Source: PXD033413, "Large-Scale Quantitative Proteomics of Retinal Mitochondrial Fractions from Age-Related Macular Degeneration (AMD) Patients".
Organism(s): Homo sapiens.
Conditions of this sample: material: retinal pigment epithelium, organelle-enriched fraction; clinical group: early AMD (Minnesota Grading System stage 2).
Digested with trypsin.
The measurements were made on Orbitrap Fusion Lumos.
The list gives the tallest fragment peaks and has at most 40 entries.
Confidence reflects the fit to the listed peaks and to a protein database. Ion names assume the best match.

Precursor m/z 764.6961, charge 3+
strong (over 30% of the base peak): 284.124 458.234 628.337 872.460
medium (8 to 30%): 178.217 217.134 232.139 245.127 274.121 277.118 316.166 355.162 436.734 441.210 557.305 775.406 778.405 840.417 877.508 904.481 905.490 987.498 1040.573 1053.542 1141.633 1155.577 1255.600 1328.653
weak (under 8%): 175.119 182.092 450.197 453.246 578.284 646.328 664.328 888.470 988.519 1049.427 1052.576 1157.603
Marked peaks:
  175.119 y1+
  217.134 int. PF-CO
  232.139 y2+
  245.127 int. PF
  284.124 int. PAD
  316.166 int. PFA
  355.162 int. APAD
  436.734 y8++
  441.210 y4-NH3+
  450.197 b4+
  458.234 y4+
  557.305 y5+
  578.284 y11++
  628.337 y6+
  664.328 b6+
  775.406 y7+
  872.460 y8+
  987.498 y9+
  1049.427 b10-NH3+
  1155.577 y11+
Rank 1: SAYQTIDSAEAPADPFAVPEGR (99%)
Modified residues: none; Precursor mass error: -1.8 ppm; Explained intensity: 65%; Backbone bonds with an ion: 11 of 21; From protein: Type-1 angiotensin II receptor-associated protein (AGTRAP, Q6RW13); Protein positions: 131-152; Organism: Homo sapiens; Neutral mass: 2291.066 Da; Residues the ladder does not order: S1-Q4, T5-I6, D7-A11, P12-A13, P19-E20